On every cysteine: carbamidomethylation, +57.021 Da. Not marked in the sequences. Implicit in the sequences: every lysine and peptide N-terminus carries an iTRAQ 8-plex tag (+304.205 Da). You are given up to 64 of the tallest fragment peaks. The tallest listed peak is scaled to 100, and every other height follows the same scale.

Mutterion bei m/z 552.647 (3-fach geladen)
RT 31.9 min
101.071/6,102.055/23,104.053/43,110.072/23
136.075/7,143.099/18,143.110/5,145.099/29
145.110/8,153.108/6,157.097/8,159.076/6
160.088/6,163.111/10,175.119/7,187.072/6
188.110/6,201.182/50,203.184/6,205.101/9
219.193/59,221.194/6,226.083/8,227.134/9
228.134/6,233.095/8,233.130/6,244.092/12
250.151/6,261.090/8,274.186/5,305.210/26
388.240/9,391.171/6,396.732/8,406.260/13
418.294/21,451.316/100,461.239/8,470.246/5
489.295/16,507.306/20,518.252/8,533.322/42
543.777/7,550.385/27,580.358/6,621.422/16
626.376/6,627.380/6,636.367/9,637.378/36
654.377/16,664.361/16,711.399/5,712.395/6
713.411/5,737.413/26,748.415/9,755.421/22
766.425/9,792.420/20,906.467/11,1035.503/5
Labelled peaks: [(451.316, "y1"), (550.385, "y2"), (621.422, "y3"), (418.294, "b1"), (533.322, "b2"), (664.361, "b3"), (792.420, "b4"), (906.467, "b5"), (1035.503, "b6"), (636.367, "a3"), (101.071, "immonium Q"), (102.055, "immonium E"), (104.053, "immonium M"), (305.210, "tag ion")]
Top candidate: LDMQNEAVK
Est. probability: 0.99
PTMs: only the fixed ones
Molecular formula: C57[13C]14H122N18[15N]2O22S
Calculated mass: 1654.9174 Da
Explained intensity: 38%
Protein: Lethal(2) giant larvae protein-like protein (C7M84_014746, A0A3R7LXJ7)
Residues: 487-495
Neutral mass: 1654.919 Da
Order not fixed by the main ion series: none

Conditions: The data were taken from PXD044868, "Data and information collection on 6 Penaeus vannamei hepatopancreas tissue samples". The specimen is from Penaeus vannamei. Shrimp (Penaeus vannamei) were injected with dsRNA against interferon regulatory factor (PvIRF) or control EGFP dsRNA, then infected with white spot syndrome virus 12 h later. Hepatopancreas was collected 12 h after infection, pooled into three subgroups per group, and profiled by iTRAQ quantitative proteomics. Experimental condition: material: hepatopancreas; treatment: white spot syndrome virus infection; time: 12 h post infection. Protease for the digest: trypsin. The measurements were made on Q Exactive HF.